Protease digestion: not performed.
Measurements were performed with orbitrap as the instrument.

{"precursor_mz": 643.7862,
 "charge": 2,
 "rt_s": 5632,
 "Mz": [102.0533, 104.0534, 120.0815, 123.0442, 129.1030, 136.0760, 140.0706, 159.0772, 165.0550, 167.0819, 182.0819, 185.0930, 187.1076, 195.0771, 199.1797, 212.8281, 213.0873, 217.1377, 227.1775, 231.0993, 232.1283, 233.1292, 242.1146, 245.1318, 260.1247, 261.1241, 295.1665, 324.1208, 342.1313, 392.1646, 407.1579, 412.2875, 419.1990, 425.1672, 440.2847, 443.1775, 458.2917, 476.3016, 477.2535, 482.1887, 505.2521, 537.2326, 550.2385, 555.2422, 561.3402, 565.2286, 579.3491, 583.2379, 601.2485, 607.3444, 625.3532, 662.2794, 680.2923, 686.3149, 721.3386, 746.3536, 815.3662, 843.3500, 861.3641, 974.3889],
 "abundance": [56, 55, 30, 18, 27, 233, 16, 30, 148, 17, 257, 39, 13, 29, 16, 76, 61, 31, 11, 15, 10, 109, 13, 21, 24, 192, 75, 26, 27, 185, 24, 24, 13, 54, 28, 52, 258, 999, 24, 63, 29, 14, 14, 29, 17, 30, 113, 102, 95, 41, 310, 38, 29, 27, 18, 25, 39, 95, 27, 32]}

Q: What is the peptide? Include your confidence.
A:
1. (pyro)-QTETGTPYMLY | high

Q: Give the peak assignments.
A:
* 182.0819 = y1
* 295.1665 = y2
* 213.0873 = b2
* 342.1313 = b3
* 443.1775 = b4
* 601.2485 = b6
* 861.3641 = b8
* 195.0771 = b2-H2O
* 324.1208 = b3-H2O
* 425.1672 = b4-H2O
* 482.1887 = b5-H2O
* 583.2379 = b6-H2O
* 680.2923 = b7-H2O
* 843.3500 = b8-H2O
* 974.3889 = b9-H2O
* 185.0930 = a2
* 242.1146 = int. TGT-H2O
* 260.1247 = int. TGT
* 392.1646 = int. PYM
* 505.2521 = int. PYML
* 104.0534 = imm(M)
* 136.0760 = imm(Y)

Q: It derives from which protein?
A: Ribonucleoside-diphosphate reductase large subunit (RRM1, P23921), residues 397 to 407.

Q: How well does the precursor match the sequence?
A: The error is +3.3 ppm, given a calculated m/z of 643.7841.